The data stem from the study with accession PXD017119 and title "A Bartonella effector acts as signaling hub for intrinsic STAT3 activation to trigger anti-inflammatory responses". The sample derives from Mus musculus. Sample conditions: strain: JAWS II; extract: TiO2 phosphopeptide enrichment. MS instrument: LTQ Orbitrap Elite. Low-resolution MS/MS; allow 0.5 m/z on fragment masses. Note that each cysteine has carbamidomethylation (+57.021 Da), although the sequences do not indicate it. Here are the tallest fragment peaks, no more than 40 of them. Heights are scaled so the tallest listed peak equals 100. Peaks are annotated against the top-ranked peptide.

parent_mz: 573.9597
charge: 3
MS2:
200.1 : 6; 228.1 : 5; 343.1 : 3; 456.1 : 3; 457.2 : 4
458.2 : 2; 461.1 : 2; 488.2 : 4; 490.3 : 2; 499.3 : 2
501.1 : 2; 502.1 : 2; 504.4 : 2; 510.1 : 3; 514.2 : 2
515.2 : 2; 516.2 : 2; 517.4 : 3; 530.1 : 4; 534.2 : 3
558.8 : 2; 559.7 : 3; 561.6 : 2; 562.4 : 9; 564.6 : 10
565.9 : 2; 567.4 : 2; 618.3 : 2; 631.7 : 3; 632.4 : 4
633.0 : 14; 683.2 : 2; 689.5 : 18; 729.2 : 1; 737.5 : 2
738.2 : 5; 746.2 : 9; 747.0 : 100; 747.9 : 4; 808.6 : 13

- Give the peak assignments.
  631.7: b10++

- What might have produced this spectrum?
  1. QDPLDLKS(ph)RETIPK: 85%
2. QDPLDLKSRET(ph)IPK: 15%
The fragments leave the site open.

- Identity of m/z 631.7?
  The peak at m/z 631.7 comes from b10++, that is, the first 10 residues (QDPLDLKSRE), charge 2+.